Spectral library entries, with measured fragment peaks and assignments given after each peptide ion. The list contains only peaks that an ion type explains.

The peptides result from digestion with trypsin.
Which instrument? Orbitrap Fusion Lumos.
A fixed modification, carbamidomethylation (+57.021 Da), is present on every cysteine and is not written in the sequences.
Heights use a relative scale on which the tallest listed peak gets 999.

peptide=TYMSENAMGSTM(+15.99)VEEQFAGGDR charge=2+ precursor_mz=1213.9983
m=104.052;h=88 <imm(M)>
m=175.119;h=436 <y1>
m=237.123;h=622 <a2>
m=265.118;h=488 <b2>
m=331.124;h=144 <int(SEN)>
m=387.166;h=145 <y4-NH3>
m=402.160;h=136 <int(SENA)>
m=404.188;h=397 <y4>
m=475.225;h=334 <y5>
m=622.289;h=407 <y6>
m=750.345;h=384 <y7>
m=879.393;h=420 <y8>
m=1008.438;h=644 <y9>
m=1107.505;h=278 <y10>
m=1291.599;h=273 <y12-CH4SO>
m=1378.618;h=266 <y13-CH4SO>
m=1435.643;h=999 <y14-CH4SO>
m=1499.631;h=469 <y14>
m=1630.683;h=136 <y15>
Confidence in the match: 0.98

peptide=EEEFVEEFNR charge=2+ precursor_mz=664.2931
m=102.055;h=266 <a1>
m=120.081;h=534 <imm(F)>
m=175.118;h=135 <y1>
m=231.096;h=304 <a2>
m=241.082;h=431 <b2-H2O>
m=259.091;h=241 <b2>
m=370.124;h=360 <b3-H2O>
m=388.137;h=155 <b3>
m=436.232;h=198 <y3>
m=565.271;h=462 <y4>
m=676.301;h=137 <y5-H2O>
m=694.314;h=999 <y5>
m=793.382;h=934 <y6>
m=940.455;h=668 <y7>
m=1069.493;h=393 <y8>
Confidence in the match: 0.99

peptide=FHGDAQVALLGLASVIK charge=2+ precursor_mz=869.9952
m=110.071;h=298 <imm(H)>
m=120.081;h=56 <imm(F)>
m=129.102;h=116 <y1-H2O>
m=130.086;h=100 <y1-NH3>
m=147.113;h=256 <y1>
m=257.139;h=332 <a2>
m=260.197;h=243 <y2>
m=285.134;h=999 <b2>
m=310.115;h=80 <int(HGD)>
m=342.157;h=157 <b3>
m=413.695;h=107 <b8++>
m=446.298;h=150 <y4>
m=457.185;h=76 <b4>
m=470.237;h=92 <b9++>
m=500.225;h=81 <a5>
m=517.333;h=134 <y5>
m=526.781;h=70 <b10++>
m=528.221;h=142 <b5>
m=656.278;h=185 <b6>
m=687.437;h=320 <y7>
m=727.350;h=100 <a7>
m=755.348;h=148 <b7>
m=800.523;h=102 <y8>
m=826.384;h=273 <b8>
m=913.597;h=103 <y9>
m=939.467;h=344 <b9>
m=984.634;h=252 <y10>
m=1052.553;h=211 <b10>
m=1083.715;h=176 <y11>
m=1109.569;h=625 <b11>
m=1282.817;h=96 <y13>
m=1454.838;h=215 <y15>
m=1591.912;h=227 <y16>
Confidence in the match: 0.99

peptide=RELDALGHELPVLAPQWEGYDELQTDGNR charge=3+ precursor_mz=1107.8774
m=101.071;h=10 <imm(Q)>
m=110.071;h=73 <imm(H)>
m=159.092;h=16 <imm(W)>
m=169.133;h=64 <int(PV-CO)>
m=175.117;h=56 <y1>
m=197.128;h=70 <int(PV)>
m=198.122;h=19 <int(PQ-CO)>
m=226.118;h=138 <int(PQ)>
m=310.211;h=78 <int(LPV)>
m=324.127;h=21 <int(GHE)>
m=346.182;h=246 <y3>
m=381.250;h=36 <int(PVLA)>
m=412.197;h=31 <int(PQW)>
m=443.203;h=21 <y4-H2O>
m=444.188;h=23 <y4-NH3>
m=461.208;h=29 <y4>
m=486.215;h=15 <int(DELQ)>
m=514.260;h=129 <b4>
m=541.237;h=39 <int(PQWE)>
m=562.258;h=39 <y5>
m=656.862;h=16 <b12-H2O++>
m=690.313;h=68 <y6>
m=698.377;h=62 <b6>
m=755.403;h=180 <b7>
m=757.920;h=40 <b14++>
m=803.401;h=76 <y7>
m=864.468;h=89 <a8>
m=892.462;h=313 <b8>
m=914.431;h=49 <y8-H2O>
m=932.438;h=170 <y8>
m=993.510;h=161 <a9>
m=1003.484;h=40 <b9-H2O>
m=1021.503;h=999 <b9>
m=1047.472;h=45 <y9>
m=1116.573;h=45 <b10-H2O>
m=1134.587;h=832 <b10>
m=1210.534;h=37 <y10>
m=1231.642;h=270 <b11>
m=1267.552;h=269 <y11>
m=1302.710;h=140 <a12>
m=1330.708;h=291 <b12>
m=1378.595;h=18 <y12-H2O>
m=1379.578;h=18 <y12-NH3>
m=1396.598;h=130 <y12>
m=1443.796;h=174 <b13>
m=1486.829;h=151 <a14>
m=1514.817;h=165 <b14>
m=1582.649;h=65 <y13>
m=1807.778;h=74 <y15>
Confidence in the match: 0.99